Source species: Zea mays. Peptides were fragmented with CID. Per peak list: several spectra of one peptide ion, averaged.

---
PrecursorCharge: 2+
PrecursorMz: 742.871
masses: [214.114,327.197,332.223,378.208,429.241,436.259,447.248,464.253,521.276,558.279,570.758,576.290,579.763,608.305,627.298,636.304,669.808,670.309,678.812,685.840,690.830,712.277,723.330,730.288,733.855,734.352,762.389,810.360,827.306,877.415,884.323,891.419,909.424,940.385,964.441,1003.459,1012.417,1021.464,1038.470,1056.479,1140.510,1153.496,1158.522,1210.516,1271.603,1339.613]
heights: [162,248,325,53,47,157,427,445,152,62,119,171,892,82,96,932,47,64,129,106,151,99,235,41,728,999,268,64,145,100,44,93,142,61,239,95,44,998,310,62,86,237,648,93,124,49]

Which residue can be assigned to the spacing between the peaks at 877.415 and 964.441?
The gap comes to 87.026. The residue that fits is serine (S), residue mass 87.032.

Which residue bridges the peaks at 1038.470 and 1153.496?
Delta = 115.026; match: asparagine (N) with deamidation (residue mass 115.027).

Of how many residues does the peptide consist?
Its length is 14 residues.

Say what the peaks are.
332.223  y3
447.248  y4
576.290  y5
762.389  y7
877.415  y8
964.441  y9
1021.464  y10
1158.522  y11
579.763  y11 2+
1271.603  y12
636.304  y12 2+
685.840  y13 2+
214.114  b2
327.197  b3
464.253  b4
521.276  b5
608.305  b6
723.330  b7
810.360  b8
909.424  b9
1038.470  b10
1153.496  b11
1210.516  b12
669.808  b13 2+
429.241  y4-H2O
558.279  y5-H2O
1003.459  y10-H2O
1140.510  y11-H2O
570.758  y11-H2O 2+
627.298  y12-H2O 2+
891.419  b9-H2O
436.259  a4
733.855  prec-H2O 2+
734.352  prec-NH3 2+
670.309  b13 2+ iso1

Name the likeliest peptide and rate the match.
{"NVIHGSDSVEN(deam)GKK": "secure"}

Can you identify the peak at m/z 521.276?
m/z 521.276 corresponds to b5, i.e. the first 5 residues (NVIHG), charge 1+.

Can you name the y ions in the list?
y3, y4, y5, y7, y8, y9, y10, y11, y12 and y13.

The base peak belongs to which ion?
m/z 734.352 is assigned as prec-NH3 2+, that is, the whole peptide after loss of ammonia.

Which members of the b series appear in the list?
b2, b3, b4, b5, b6, b7, b8, b9, b10, b11, b12 and b13.